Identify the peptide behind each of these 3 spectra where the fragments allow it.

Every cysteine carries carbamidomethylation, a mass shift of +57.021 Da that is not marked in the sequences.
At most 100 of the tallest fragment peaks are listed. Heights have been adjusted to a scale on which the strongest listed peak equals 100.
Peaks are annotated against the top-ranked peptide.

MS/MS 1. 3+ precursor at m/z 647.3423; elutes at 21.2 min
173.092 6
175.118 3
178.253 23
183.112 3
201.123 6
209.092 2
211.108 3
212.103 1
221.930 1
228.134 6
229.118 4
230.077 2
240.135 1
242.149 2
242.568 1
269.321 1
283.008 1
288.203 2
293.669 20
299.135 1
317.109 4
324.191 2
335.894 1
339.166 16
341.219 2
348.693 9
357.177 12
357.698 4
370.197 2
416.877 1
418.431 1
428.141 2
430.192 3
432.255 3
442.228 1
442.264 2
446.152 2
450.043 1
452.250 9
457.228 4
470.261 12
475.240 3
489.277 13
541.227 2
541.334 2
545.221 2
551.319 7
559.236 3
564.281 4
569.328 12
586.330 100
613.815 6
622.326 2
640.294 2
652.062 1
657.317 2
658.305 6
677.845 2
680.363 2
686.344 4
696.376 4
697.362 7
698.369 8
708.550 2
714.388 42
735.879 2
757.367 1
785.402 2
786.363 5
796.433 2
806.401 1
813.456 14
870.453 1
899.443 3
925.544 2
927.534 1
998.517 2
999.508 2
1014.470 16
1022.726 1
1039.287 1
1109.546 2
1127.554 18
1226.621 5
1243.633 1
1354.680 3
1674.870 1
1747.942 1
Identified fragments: nothing assigned
Hits: unknown

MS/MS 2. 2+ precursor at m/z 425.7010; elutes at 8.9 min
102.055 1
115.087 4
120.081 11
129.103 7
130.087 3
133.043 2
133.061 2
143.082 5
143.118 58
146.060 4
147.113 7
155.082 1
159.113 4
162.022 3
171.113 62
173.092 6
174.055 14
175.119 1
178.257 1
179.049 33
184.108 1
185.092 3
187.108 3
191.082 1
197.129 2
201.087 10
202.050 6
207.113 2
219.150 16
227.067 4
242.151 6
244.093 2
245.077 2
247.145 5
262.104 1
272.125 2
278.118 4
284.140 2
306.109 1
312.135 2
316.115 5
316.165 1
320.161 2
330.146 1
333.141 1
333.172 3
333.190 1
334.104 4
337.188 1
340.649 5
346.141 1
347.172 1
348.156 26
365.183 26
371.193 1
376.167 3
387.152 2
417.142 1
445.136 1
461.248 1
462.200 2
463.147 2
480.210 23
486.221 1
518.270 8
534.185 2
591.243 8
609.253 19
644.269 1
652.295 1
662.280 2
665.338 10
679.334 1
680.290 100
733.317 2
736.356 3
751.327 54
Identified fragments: 102.055 -> imm E, 115.087 -> AA-CO internal, 129.103 -> y1-H2O, 130.087 -> y1-NH3, 143.082 -> AA internal, 143.118 -> a2, 147.113 -> y1, 171.113 -> b2, 173.092 -> AE-CO internal, 201.087 -> AE internal, 227.067 -> ED-H2O internal, 242.151 -> b3, 245.077 -> ED internal, 272.125 -> AAE internal, 306.109 -> DW[Dioxidation]-CO internal, 316.115 -> AED internal, 334.104 -> DW[Dioxidation] internal, 340.649 -> y5++, 347.172 -> y2-H2O, 348.156 -> y2-NH3, 365.183 -> y2, 371.193 -> b4, 376.167 -> y6++, 387.152 -> AAED internal, 445.136 -> EDW[Dioxidation]-H2O internal, 462.200 -> y3-H2O, 463.147 -> EDW[Dioxidation] internal, 480.210 -> y3, 486.221 -> b5, 534.185 -> AEDW[Dioxidation] internal, 591.243 -> y4-H2O, 609.253 -> y4, 662.280 -> y5-H2O, 680.290 -> y5, 733.317 -> y6-H2O, 751.327 -> y6
Hits: {"VAAEDW[Dioxidation]K": "90%"}

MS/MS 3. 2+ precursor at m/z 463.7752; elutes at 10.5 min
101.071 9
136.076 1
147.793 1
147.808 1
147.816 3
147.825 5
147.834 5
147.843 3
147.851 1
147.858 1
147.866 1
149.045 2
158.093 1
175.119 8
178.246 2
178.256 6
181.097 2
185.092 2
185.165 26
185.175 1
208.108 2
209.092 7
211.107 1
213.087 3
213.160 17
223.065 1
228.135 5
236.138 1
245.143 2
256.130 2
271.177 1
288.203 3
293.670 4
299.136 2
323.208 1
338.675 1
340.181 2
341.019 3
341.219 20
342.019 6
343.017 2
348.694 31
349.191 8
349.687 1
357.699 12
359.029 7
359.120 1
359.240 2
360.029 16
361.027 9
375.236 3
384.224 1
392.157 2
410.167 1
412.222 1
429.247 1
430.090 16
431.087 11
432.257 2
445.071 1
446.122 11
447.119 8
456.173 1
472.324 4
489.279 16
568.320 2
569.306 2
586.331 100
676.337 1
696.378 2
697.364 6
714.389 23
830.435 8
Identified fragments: 101.071 -> imm Q, 158.093 -> y1-NH3, 175.119 -> y1, 185.165 -> a2, 213.160 -> b2, 228.135 -> VQ internal, 236.138 -> y5-H2O++, 245.143 -> y5++, 271.177 -> y2-NH3, 288.203 -> y2, 293.670 -> y6++, 299.136 -> PGGS internal, 323.208 -> b3-H2O, 341.219 -> b3, 348.694 -> y7-H2O++, 357.699 -> y7++, 375.236 -> y3, 412.222 -> PGGSL internal, 432.257 -> y4, 489.279 -> y5, 568.320 -> y6-H2O, 569.306 -> y6-NH3, 586.331 -> y6, 696.378 -> y7-H2O, 697.364 -> y7-NH3, 714.389 -> y7
Hits: {"LVQPGGSLR": "99%"}

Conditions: Material from Homo sapiens was analysed. Proteolysis was carried out with trypsin. Setup: Orbitrap Fusion Lumos, HCD.